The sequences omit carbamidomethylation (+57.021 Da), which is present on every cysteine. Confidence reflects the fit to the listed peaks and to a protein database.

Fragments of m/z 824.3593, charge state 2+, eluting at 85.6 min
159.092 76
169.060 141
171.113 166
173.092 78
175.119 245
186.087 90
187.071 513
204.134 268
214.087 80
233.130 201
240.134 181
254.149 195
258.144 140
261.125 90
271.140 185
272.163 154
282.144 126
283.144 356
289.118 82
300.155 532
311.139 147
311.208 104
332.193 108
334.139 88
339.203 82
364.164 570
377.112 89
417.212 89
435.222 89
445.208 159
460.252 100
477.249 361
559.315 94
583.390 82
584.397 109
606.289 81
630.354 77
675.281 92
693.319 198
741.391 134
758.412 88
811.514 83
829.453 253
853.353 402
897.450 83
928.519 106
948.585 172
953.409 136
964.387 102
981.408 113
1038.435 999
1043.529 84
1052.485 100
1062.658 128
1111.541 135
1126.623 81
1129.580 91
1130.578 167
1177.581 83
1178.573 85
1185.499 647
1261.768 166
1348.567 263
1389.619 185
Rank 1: EGIYFGQCSELCGK
ID confidence: 99%
Modified residues: only the fixed ones
Chemical formula: C70H106N18O24S2
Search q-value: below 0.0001
Taxon: Ruegeria pomeroyi
Observed mass: 1646.704 Da
Identified fragments:
159.092 76 none
169.060 141 b2-H2O
171.113 166 GI internal
173.092 78 none
175.119 245 none
186.087 90 GQ internal
187.071 513 b2
204.134 268 y2
214.087 80 none
233.130 201 none
240.134 181 none
254.149 195 none
258.144 140 none
261.125 90 none
271.140 185 none
272.163 154 a3
282.144 126 b3-H2O
283.144 356 YF-CO internal
289.118 82 none
300.155 532 b3
311.139 147 YF internal
311.208 104 none
332.193 108 none
334.139 88 none
339.203 82 none
364.164 570 y3
377.112 89 CSE internal
417.212 89 none
435.222 89 none
445.208 159 b4-H2O
460.252 100 none
477.249 361 y4
559.315 94 none
583.390 82 none
584.397 109 none
606.289 81 y5
630.354 77 none
675.281 92 none
693.319 198 y6
741.391 134 none
758.412 88 none
811.514 83 none
829.453 253 none
853.353 402 y7
897.450 83 none
928.519 106 none
948.585 172 none
953.409 136 none
964.387 102 y8-NH3
981.408 113 y8
1038.435 999 y9
1043.529 84 none
1052.485 100 none
1062.658 128 none
1111.541 135 none
1126.623 81 none
1129.580 91 none
1130.578 167 none
1177.581 83 none
1178.573 85 none
1185.499 647 y10
1261.768 166 none
1348.567 263 y11
1389.619 185 none
Probable second peptide in the scan: VGTVTM(ox)DVAQAVQNAK [z=2] - 258.14 -> b3; 332.19 -> y3; 460.25 -> y4; 630.35 -> y6; 758.41 -> y7; 829.45 -> y8; 928.52 -> y9

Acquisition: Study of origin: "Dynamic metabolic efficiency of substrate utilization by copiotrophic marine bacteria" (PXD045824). Species listed for the study: Alteromonas macleodii and Ruegeria pomeroyi DSS-3. Recorded for this sample: strain: DSS-3; material: cells; medium: acetate. Digest: trypsin. Which instrument? Orbitrap Fusion.